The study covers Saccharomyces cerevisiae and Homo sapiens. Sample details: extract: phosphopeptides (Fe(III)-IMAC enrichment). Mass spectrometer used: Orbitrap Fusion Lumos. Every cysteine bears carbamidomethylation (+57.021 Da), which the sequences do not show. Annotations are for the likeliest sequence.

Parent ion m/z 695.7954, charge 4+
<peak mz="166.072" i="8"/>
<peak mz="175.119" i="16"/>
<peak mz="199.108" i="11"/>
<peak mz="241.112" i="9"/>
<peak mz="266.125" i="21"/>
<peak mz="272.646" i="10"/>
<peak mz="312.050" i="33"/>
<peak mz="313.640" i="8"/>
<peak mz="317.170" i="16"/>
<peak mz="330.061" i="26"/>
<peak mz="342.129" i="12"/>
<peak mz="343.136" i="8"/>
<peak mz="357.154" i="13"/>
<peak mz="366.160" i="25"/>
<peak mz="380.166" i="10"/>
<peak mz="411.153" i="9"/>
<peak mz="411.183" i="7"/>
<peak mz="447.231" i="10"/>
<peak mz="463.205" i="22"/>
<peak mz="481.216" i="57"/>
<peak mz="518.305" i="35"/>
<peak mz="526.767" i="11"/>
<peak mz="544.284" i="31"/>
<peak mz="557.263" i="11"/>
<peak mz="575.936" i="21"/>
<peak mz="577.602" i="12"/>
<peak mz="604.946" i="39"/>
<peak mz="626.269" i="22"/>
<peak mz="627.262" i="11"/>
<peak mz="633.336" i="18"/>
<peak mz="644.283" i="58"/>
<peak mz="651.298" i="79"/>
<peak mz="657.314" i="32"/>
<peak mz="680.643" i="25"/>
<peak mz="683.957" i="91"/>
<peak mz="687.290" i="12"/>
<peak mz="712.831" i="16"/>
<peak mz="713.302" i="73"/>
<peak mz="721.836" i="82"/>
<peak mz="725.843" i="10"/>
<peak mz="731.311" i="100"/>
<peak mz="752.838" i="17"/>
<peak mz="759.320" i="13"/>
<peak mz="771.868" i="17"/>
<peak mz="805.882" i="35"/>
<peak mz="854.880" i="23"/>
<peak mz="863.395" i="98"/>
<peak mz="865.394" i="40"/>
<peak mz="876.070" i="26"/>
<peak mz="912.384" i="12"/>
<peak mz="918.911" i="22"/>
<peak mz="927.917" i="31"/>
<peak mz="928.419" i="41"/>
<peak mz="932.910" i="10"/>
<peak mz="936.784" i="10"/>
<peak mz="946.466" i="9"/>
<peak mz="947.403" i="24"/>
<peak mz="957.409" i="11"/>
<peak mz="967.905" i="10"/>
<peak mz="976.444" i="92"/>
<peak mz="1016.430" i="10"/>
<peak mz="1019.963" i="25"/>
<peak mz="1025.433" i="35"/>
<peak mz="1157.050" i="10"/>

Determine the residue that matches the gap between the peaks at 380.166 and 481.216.
Between the peaks lies a gap of 101.050, matching threonine (T), for which the residue mass is 101.048.

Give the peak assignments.
175.119 y1 +R | 518.305 y4 +KQS | 633.336 y5 +D | 317.170 y5++ | 657.314 y10++ | 721.836 y11++ +E | 912.384 y14++ +DS[Phospho]V | 1025.433 y16++ +PE | 683.957 y16+++ | 266.125 b2 +HQ | 380.166 b3 +N | 481.216 b4 +T | 241.112 b4++ | 644.283 b5 +Y | 731.311 b6 +S | 366.160 b6++ | 957.409 b8 +PE | 712.831 y11-H2O++ | 805.882 y13-H3PO4++ | 863.395 y14-H3PO4++ | 927.917 y15-H3PO4++ | 976.444 y16-H3PO4++ | 1016.430 y16-H2O++ | 1019.963 y17-H3PO4++ | 463.205 b4-H2O | 626.269 b5-H2O | 313.640 b5-H2O++ | 713.302 b6-H2O | 357.154 b6-H2O++ | 342.129 internal PED | 627.262 b5-H2O M+1 | 928.419 y15-H3PO4++ M+1

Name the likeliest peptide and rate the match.
HQNTYSPEDS[Phospho]VEFDRFDDKQSR
Reliability: 0.99

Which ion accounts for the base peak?
The signal at m/z 731.311 corresponds to b6, namely the first 6 residues (HQNTYS), charge 1+.

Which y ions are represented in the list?
y1, y4, y5, y10, y11, y14 and y16.

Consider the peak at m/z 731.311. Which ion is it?
The m/z 731.311 peak is b6, meaning the first 6 residues (HQNTYS), charge 1+.

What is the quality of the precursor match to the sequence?
Error in ppm: +0.5 (calculated m/z 695.7951).